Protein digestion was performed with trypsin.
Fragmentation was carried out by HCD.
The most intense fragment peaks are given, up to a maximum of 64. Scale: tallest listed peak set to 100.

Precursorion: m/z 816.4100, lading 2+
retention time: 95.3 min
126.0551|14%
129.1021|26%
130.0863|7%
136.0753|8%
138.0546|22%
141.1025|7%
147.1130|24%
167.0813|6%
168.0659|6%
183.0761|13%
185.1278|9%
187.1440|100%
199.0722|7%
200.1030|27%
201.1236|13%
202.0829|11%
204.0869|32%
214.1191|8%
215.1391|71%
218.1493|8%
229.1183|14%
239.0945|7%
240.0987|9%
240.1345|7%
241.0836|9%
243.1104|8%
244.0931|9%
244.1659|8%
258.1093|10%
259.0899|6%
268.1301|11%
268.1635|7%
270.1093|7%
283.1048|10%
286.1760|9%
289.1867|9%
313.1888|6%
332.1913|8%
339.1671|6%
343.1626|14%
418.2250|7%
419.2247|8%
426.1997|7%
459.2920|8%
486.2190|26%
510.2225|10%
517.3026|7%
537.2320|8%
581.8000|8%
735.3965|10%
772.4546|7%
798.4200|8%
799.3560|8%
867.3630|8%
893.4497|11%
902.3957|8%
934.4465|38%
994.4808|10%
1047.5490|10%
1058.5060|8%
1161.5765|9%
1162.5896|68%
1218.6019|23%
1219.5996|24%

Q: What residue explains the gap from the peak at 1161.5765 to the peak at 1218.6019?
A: gap=57.0254; residue=glycine (G); residue mass=57.0215

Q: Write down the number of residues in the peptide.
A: A total of 16 residues.

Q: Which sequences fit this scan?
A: TIAQGNLSNTDVQ(deam)AAK (0.90)

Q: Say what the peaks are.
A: 129.1021 -> y1-18 | 130.0863 -> y1-17 | 147.1130 -> y1 | 187.1440 -> a2 | 201.1236 -> y2-17 | 215.1391 -> b2 | 218.1493 -> y2 | 268.1635 -> b3-18 | 286.1760 -> b3 | 289.1867 -> y3 | 313.1888 -> internal-IAQ | 418.2250 -> y4 | 517.3026 -> y5 | 934.4465 -> y9 | 1161.5765 -> y11 | 1218.6019 -> y12 | 1219.5996 -> y12 iso1

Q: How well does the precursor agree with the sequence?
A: Calculated m/z 816.4154 implies an error of -6.6 ppm.

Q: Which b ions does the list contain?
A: b2 and b3.

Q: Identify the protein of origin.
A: Cytochrome b-c1 complex subunit 2, mitochondrial (UQCRC2, P22695), residues 360 to 375.

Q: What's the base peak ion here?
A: m/z 187.1440 represents a2, namely the first 2 residues (TI), charge 1+, minus CO.